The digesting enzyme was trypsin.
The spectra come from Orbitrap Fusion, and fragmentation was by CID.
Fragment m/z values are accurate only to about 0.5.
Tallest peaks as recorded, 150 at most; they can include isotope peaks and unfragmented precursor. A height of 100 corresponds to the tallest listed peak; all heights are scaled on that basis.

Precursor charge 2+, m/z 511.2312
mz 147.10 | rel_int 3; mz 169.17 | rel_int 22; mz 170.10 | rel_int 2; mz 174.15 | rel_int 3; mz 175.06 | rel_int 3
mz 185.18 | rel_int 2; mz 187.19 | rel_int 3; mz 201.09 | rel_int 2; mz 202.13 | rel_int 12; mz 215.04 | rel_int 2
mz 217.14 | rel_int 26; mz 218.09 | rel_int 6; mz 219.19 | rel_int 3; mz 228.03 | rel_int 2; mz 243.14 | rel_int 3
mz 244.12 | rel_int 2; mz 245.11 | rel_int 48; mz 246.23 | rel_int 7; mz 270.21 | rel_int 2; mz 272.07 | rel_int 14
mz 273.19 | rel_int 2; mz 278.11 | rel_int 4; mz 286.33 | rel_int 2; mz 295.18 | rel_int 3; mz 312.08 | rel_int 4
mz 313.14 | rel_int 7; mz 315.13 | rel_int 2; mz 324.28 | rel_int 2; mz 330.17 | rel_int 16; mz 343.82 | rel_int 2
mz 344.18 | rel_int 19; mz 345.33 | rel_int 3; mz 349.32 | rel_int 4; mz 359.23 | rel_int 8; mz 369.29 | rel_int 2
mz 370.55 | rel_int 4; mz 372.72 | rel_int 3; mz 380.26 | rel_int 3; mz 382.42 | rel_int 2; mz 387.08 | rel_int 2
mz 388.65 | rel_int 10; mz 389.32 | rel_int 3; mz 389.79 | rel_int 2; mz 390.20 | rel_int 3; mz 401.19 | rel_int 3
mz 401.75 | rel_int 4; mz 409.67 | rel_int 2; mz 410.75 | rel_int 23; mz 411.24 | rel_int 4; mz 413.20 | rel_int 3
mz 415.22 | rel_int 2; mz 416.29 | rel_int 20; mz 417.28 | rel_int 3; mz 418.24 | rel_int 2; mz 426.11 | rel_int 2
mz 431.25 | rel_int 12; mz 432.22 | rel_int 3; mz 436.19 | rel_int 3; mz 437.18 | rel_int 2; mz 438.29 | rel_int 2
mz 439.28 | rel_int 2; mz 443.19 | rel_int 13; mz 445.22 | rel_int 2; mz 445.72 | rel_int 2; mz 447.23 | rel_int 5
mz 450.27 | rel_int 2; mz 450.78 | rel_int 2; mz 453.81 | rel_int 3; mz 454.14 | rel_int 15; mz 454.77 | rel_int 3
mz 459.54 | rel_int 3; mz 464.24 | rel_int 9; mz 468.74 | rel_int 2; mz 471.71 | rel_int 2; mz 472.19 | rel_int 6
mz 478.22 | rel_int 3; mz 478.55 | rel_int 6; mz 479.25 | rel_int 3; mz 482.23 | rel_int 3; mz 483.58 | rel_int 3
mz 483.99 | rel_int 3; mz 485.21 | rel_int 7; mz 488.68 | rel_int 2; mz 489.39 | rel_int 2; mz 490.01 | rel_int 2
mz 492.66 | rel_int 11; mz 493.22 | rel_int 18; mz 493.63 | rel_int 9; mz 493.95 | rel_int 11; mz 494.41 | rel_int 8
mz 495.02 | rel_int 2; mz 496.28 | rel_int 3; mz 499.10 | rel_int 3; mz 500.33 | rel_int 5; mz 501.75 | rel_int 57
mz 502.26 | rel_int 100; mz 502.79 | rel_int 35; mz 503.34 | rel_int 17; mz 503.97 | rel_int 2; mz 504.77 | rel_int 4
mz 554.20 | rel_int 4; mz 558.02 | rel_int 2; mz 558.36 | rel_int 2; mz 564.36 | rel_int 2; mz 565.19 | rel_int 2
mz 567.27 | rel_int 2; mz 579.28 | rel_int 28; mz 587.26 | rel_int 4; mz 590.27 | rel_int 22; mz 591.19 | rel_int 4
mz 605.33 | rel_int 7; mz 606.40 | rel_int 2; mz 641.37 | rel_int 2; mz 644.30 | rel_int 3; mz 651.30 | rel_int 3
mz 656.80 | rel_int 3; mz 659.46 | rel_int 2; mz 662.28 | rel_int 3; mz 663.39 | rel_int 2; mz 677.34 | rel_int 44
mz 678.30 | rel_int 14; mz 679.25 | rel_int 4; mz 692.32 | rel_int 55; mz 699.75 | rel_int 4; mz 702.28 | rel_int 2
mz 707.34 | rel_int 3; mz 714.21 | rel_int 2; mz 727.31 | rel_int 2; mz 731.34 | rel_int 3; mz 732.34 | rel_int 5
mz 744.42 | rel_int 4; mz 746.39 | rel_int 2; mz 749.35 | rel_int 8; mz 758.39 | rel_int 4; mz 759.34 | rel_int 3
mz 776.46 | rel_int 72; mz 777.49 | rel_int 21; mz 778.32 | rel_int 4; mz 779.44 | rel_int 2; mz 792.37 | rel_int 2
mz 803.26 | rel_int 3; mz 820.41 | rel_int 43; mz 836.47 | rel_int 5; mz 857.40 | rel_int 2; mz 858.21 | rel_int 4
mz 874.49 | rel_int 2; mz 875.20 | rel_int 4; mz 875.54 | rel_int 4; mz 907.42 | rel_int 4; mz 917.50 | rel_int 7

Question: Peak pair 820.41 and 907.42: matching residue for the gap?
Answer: The spacing of 87.01 matches serine (S), whose residue mass is 87.03.

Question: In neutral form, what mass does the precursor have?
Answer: 1020.448 Da; that is (m/z − 1.00728) times 2.

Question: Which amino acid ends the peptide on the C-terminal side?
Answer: Residue: lysine (K).

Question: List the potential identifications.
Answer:
1. NSQIDDAMK [0.99]

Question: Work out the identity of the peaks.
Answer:
mz,ion
502.26,p-H2O 2+
692.32,y6
820.41,y7
579.28,y5
410.75,y7 2+
330.17,b3
454.14,y8 2+
443.19,b4
202.13,b2
464.24,y4
313.14,b3-NH3
447.23,y4-NH3
278.11,y2
744.42,b7
907.42,y8
174.15,a2
147.10,y1
558.36,b5
857.40,b8-H2O

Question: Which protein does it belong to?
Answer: Uncharacterized protein (AB1Y20_017509, A0AB34JMU9), residues 216 to 224.